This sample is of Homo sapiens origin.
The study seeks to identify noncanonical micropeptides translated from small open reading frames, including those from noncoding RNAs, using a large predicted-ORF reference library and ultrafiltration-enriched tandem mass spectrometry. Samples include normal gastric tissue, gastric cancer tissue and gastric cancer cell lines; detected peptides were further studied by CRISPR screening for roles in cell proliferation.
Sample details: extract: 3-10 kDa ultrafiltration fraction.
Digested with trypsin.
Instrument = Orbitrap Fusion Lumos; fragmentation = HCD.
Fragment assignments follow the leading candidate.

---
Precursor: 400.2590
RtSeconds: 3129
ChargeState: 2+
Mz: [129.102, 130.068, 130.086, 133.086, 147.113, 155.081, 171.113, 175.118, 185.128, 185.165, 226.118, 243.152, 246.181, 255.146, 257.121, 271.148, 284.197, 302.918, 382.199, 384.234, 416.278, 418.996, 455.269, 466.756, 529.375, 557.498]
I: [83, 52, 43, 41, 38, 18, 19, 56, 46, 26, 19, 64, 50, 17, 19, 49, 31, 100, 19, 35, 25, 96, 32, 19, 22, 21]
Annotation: y1 +K at 147.11, y2 +V at 246.18, y5 +LAV at 529.38, b2 +(+26)-LM at 271.15, b3 +L at 384.23, b4 +A at 455.27, y1-H2O at 129.10, y1-NH3 at 130.09, a2 at 243.15, int(LAV) at 284.20
ID: (+26)-LMLAVVK - fairly high, 90%
PTMs: an acetaldehyde adduct on the N-terminus | Theoretical neutral mass: 798.5037 Da | Precursor mass error: -0.4 ppm | Matched intensity: 43% | Bond coverage: 5 of 6 | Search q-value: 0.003 | Species: Homo sapiens | Observed mass: 798.503 Da